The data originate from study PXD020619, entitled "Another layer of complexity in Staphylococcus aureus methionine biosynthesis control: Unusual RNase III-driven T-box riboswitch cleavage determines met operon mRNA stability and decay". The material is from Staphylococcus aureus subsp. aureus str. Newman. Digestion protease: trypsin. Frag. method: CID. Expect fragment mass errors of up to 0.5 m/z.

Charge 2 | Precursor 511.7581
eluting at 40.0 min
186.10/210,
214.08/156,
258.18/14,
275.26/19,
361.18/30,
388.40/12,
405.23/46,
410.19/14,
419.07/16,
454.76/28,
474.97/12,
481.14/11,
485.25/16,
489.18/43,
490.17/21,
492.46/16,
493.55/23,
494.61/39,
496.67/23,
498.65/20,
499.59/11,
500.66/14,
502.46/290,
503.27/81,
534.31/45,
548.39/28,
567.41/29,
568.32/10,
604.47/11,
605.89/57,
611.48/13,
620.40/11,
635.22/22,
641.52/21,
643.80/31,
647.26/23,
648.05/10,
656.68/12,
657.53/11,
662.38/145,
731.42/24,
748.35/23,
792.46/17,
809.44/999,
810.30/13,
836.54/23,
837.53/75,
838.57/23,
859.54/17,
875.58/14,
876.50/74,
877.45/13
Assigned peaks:
- a2, 186.10
- b2, 214.08
- b3, 361.18
- y6++, 405.23
- y7++, 454.76
- p-H2O++, 502.46
- y4, 548.39
- b5, 635.22
- y5, 662.38
- b6-NH3, 731.42
- b6, 748.35
- y6, 809.44
- y6 isotope, 810.30
- b7, 876.50
- b7 isotope, 877.45
Likeliest peptide: [Carbamidomethyl]-GVFNC[Carbamidomethyl]IQK
Confidence: medium, 80%